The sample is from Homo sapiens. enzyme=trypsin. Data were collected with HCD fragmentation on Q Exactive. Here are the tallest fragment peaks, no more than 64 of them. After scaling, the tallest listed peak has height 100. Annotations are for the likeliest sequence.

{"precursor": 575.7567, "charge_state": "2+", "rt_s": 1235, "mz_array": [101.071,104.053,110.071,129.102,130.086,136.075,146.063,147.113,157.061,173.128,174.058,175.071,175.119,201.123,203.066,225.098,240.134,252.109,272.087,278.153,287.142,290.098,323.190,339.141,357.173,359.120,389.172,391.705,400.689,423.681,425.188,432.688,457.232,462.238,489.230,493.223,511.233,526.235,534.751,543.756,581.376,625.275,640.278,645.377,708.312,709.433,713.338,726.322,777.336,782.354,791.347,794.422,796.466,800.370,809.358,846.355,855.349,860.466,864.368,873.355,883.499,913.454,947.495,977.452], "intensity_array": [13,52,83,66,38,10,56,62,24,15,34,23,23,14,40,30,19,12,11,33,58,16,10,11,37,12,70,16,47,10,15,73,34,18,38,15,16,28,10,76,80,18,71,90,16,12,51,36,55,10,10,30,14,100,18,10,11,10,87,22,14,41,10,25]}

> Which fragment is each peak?
m/z 147.11: y1
m/z 278.15: y2
m/z 425.19: y3
m/z 526.24: y4
m/z 640.28: y5
m/z 777.34: y6
m/z 389.17: y6^2
m/z 864.37: y7
m/z 432.69: y7^2
m/z 977.45: y8
m/z 489.23: y8^2
m/z 174.06: b1
m/z 287.14: b2
m/z 511.23: b4
m/z 625.28: b5
m/z 726.32: b6
m/z 873.36: b7
m/z 129.10: y1-H2O
m/z 130.09: y1-NH3
m/z 462.24: y4-CH4SO
m/z 713.34: y6-CH4SO
m/z 357.17: y6-CH4SO^2
m/z 800.37: y7-CH4SO
m/z 846.36: y7-H2O
m/z 400.69: y7-CH4SO^2
m/z 423.68: y7-H2O^2
m/z 913.45: y8-CH4SO
m/z 457.23: y8-CH4SO^2
m/z 493.22: b4-H2O
m/z 708.31: b6-H2O
m/z 809.36: b7-CH4SO
m/z 855.35: b7-H2O
m/z 146.06: a1
m/z 543.76: precursor-CH4SO^2
m/z 173.13: int(LS-CO)
m/z 201.12: int(LS)
m/z 225.10: int(SH)
m/z 252.11: int(HN)
m/z 339.14: int(SHN)
m/z 104.05: imm(M)
m/z 110.07: imm(H)

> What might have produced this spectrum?
(ac)-MLSHNTM(ox)MK
ID confidence: 98%
Not ruled out: none found

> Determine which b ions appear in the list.
b1, b2, b4, b5, b6 and b7.